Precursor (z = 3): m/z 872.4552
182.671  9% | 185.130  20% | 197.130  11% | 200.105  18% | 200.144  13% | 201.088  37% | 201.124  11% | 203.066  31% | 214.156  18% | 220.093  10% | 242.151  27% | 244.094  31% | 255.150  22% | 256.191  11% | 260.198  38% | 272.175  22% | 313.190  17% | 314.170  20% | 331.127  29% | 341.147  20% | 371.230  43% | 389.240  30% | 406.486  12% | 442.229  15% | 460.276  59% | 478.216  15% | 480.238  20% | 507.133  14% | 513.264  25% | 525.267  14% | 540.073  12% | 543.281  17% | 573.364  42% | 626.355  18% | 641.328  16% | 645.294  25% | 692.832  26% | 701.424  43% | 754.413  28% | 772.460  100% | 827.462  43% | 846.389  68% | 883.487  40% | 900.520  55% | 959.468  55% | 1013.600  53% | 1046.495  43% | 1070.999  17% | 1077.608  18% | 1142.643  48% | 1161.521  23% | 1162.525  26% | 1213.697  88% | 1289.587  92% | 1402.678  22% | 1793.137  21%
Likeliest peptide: KLEGDSTDLSDQIAELQAQIAELK - very strong
Monoisotopic mass: 2614.3338 Da
Precursor error: +3.8 ppm
Intensity explained: 79%
Species: Homo sapiens
Observed mass: 2614.344 Da
Order taken from the database: K1-E3, G4-D5, S6-D8, L23-K24
Labelled peaks: [(185.13, "IA internal"), (200.11, "QA internal"), (201.09, "AE internal"), (201.12, "LS internal"), (203.07, "DS internal"), (214.16, "QI-CO internal"), (242.15, "QI internal"), (244.09, "DQ internal"), (260.20, "y2"), (313.19, "QIA internal"), (314.17, "IAE internal"), (331.13, "SDQ internal"), (371.23, "b3"), (389.24, "y3"), (442.23, "QIAE internal"), (460.28, "y4"), (480.24, "b9^2"), (525.27, "b5-H2O"), (543.28, "b5"), (573.36, "y5"), (645.29, "b12^2"), (692.83, "b13-H2O^2"), (701.42, "y6"), (772.46, "y7"), (846.39, "b8"), (883.49, "y8-NH3"), (900.52, "y8"), (959.47, "b9"), (1013.60, "y9"), (1046.50, "b10"), (1142.64, "y10"), (1161.52, "b11"), (1162.53, "b11 isotope"), (1213.70, "y11"), (1289.59, "b12"), (1402.68, "b13")]

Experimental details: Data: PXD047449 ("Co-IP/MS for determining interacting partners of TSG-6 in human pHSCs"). Taxonomy: Homo sapiens. Recorded for this sample: material: primary hepatic stellate cells; treatment: recombinant His-tagged TSG-6; time: 2 h; extract: anti-His tag co-immunoprecipitation. enzyme=trypsin. Mass spectrometer: Orbitrap Fusion. Fragmentation method: HCD.